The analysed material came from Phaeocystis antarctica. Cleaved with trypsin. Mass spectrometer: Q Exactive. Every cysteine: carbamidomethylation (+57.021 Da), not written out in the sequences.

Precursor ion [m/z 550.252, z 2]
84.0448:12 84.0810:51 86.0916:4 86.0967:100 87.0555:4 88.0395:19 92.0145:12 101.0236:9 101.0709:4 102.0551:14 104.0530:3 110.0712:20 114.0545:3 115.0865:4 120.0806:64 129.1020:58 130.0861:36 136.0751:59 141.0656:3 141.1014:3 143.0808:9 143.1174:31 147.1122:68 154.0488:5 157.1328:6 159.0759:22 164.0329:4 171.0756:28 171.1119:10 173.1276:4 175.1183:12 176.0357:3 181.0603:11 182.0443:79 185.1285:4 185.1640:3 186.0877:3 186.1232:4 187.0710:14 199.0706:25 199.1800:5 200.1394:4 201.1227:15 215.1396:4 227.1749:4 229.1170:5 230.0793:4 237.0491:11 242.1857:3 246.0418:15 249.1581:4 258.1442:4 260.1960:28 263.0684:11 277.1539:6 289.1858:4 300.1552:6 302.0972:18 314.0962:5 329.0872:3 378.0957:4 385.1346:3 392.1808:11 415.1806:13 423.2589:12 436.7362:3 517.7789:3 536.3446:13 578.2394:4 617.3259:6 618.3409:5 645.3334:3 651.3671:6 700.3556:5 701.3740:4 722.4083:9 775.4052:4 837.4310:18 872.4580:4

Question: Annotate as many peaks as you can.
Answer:
* 84.0810 = imm(K-17)
* 86.0967 = imm(L/I)
* 88.0395 = a1
* 104.0530 = imm(M)
* 129.1020 = y1-18
* 130.0861 = y1-17
* 136.0751 = imm(Y)
* 147.1122 = y1
* 199.0706 = b2-64
* 242.1857 = y2-18
* 260.1960 = y2
* 263.0684 = b2
* 300.1552 = int(ADL)
* 302.0972 = int(DAD)
* 314.0962 = b3-64
* 378.0957 = b3
* 385.1346 = b4-64
* 392.1808 = int(DLY)
* 415.1806 = int(DADL)
* 423.2589 = y3
* 536.3446 = y4
* 651.3671 = y5
* 722.4083 = y6
* 837.4310 = y7

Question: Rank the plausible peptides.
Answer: DM[Oxidation]DADLYLK [secure]

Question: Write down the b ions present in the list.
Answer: b2 and b3.